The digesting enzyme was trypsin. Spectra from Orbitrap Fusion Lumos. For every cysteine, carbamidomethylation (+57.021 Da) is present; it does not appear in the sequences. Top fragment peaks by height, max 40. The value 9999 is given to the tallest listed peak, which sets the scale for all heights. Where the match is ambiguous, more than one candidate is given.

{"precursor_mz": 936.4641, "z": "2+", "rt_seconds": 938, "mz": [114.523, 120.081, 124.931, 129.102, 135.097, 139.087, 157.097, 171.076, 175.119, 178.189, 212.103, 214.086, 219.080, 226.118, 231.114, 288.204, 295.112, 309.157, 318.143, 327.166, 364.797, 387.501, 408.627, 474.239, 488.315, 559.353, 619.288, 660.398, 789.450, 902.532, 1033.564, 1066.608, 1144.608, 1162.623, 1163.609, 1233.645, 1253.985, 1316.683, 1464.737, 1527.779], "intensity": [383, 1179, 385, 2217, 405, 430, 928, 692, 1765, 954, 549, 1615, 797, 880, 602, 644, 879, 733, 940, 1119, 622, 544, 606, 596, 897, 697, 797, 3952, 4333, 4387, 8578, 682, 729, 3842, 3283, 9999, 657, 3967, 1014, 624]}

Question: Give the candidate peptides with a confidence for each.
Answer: GVSTFM[Oxidation]AEMLETASILR
Conf.: 0.99
Close rivals: -

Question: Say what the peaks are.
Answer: [(175.119, "y1"), (288.204, "y2"), (488.315, "y4"), (559.353, "y5"), (660.398, "y6"), (789.450, "y7"), (902.532, "y8"), (1033.564, "y9"), (1162.623, "y10"), (1233.645, "y11"), (1527.779, "y13"), (157.097, "b2"), (1144.608, "y10-H2O"), (1316.683, "y12-CH4SO"), (139.087, "b2-H2O"), (226.118, "b3-H2O"), (327.166, "b4-H2O"), (474.239, "b5-H2O"), (129.102, "a2"), (219.080, "int. M[Oxidation]A"), (295.112, "int. FM[Oxidation]"), (120.081, "immonium F")]

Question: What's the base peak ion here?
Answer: The ion observed at m/z 1233.645 is y11. It represents the last 11 residues (AEMLETASILR), charge 1+.